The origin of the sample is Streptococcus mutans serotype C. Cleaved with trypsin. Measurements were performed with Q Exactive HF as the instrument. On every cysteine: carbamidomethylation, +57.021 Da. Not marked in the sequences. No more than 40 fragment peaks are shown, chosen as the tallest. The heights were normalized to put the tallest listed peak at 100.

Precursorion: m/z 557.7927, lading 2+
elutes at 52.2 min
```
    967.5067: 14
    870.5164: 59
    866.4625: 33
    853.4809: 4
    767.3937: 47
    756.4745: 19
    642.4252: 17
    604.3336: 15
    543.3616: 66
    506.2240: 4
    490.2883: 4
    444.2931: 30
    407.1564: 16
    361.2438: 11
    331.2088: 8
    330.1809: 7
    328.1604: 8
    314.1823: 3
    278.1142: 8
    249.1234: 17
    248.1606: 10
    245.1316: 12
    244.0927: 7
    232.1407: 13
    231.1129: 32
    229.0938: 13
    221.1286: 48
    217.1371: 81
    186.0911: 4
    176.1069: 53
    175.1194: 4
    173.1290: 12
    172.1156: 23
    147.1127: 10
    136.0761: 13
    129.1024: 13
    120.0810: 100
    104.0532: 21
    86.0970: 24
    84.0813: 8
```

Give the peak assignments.
147.1127 y1, 248.1606 y2, 361.2438 y3, 490.2883 y4, 604.3336 y5, 767.3937 y6, 866.4625 y7, 967.5067 y8, 249.1234 b2, 129.1024 y1-18, 231.1129 b2-18, 330.1809 b3-18, 221.1286 a2, 244.0927 internal NE, 278.1142 internal YN, 407.1564 internal YNE, 506.2240 internal VYNE, 84.0813 imm K-17, 86.0970 imm L/I, 120.0810 imm F, 136.0761 imm Y

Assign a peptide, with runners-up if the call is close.
  FTVYNELTK 99%
Another precursor seems to contribute: MINNVVLVGR, 2+, precursor 557.82. Ions: 175.1194 y1, 232.1407 y2, 245.1316 b2, 331.2088 y3, 444.2931 y4, 543.3616 y5, 642.4252 y6, 756.4745 y7, 870.5164 y8